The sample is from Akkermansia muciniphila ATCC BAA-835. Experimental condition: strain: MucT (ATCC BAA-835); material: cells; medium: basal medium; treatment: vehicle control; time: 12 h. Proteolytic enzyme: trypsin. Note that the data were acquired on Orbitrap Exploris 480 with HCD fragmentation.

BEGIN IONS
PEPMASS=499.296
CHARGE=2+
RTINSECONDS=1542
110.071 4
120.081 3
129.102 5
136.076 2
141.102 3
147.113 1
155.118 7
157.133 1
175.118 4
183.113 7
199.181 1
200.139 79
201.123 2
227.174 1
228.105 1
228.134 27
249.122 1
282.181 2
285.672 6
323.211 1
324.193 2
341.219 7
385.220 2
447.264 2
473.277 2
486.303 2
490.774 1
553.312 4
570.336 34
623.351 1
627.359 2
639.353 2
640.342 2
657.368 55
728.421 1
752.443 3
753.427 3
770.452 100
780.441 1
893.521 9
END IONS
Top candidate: NILSPANLR (tentative); alternatively NILSPANIR (tentative)
These differ only by I and L, which have the same mass.
Neutral mass: 996.577 Da
Fragment ions for the first candidate:
- y1, 175.118
- int(LS-H2O), 183.113
- int(IL-CO), 199.181
- a2, 200.139
- int(LS), 201.123
- int(IL), 227.174
- b2, 228.134
- y5^2, 285.672
- b3-H2O, 323.211
- b3-NH3, 324.193
- b3, 341.219
- y3-NH3, 385.220
- y5-NH3, 553.312
- y5, 570.336
- y6-H2O, 639.353
- y6-NH3, 640.342
- y6, 657.368
- y7-H2O, 752.443
- y7-NH3, 753.427
- y7, 770.452